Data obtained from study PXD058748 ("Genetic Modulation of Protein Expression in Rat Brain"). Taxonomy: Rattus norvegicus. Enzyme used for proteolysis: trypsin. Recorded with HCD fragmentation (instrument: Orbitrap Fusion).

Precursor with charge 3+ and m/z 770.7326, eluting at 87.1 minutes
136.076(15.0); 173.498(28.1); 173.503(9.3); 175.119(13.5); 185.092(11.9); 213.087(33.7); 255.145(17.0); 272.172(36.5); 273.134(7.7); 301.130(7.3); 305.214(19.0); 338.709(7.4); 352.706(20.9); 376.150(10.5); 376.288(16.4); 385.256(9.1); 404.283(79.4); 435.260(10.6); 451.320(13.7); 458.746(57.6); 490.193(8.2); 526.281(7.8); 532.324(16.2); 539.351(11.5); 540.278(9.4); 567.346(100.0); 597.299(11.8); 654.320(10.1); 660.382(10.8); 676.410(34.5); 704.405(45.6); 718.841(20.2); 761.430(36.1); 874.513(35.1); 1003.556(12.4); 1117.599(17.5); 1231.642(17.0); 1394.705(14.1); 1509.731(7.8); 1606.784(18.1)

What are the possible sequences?
- [+304.2071]-VYHPDYNNELTQFLPR (firm, 99%)

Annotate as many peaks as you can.
mz,ion
175.12,y1 +R
272.17,y2 +P
385.26,y3 +L
532.32,y4 +F
660.38,y5 +Q
761.43,y6 +T
874.51,y7 +L
1003.56,y8 +E
1117.60,y9 +N
1231.64,y10 +N
1394.71,y11 +Y
1509.73,y12 +D
1606.78,y13 +P
404.28,b1 +[+304.2071]-V
567.35,b2 +Y
704.41,b3 +H
352.71,b3 2+
458.75,b5 2+ +PD
540.28,b6 2+ +Y
597.30,b7 2+ +N
654.32,b8 2+ +N
718.84,b9 2+ +E
255.15,y2-NH3
376.29,a1
539.35,a2
676.41,a3
185.09,internal PD-CO
213.09,internal PD
273.13,internal YH-CO
301.13,internal YH
376.15,internal PDY
490.19,internal PDYN
136.08,immonium Y
305.21,cleaved tag

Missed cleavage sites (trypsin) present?
Count: 0.

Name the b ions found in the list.
b1, b2, b3, b5, b6, b7, b8 and b9.